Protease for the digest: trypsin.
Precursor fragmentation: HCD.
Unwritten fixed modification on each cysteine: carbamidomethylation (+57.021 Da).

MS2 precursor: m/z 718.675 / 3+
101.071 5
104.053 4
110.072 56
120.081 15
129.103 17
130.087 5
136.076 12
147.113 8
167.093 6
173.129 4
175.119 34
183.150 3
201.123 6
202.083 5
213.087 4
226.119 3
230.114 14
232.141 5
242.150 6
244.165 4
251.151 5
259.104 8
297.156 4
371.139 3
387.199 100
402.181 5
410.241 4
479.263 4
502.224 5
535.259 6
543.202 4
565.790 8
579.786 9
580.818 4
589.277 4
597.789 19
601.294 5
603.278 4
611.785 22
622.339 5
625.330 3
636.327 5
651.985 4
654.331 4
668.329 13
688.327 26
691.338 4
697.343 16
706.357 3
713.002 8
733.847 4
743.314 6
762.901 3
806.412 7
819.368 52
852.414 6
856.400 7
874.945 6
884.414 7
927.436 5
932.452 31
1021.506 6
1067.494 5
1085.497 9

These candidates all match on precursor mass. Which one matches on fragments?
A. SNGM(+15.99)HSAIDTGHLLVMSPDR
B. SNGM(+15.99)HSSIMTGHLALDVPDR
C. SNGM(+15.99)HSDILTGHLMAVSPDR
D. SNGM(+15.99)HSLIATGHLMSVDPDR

The peptide is SNGM(+15.99)HSLIATGHLMSVDPDR (D). Match counts for b and y ions: 9 for A, 10 for B, 9 for C and 23 for D.

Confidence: 99%
Ion assignments:
immonium M 104.053
immonium H 110.072
internal-SL-CO 173.129
y1 175.119
internal-SL 201.123
b2 202.083
internal-DP 213.087
internal-ATG 230.114
internal-HL 251.151
b3 259.104
y3 387.199
y4 502.224
y9²⁺ 535.259
b5 543.202
y5 601.294
b12-NH3²⁺ 603.278
b12²⁺ 611.785
b13²⁺ 668.329
y6 688.327
y13-H2O²⁺ 697.343
y13²⁺ 706.357
prec-NH3³⁺ 713.002
b14²⁺ 733.847
b7 743.314
y14²⁺ 762.901
y15²⁺ 806.412
y7 819.368
b8 856.400
y16²⁺ 874.945
b17²⁺ 884.414
b9 927.436
y8 932.452
b11-CH4SO 1021.506
b11-H2O 1067.494
b11 1085.497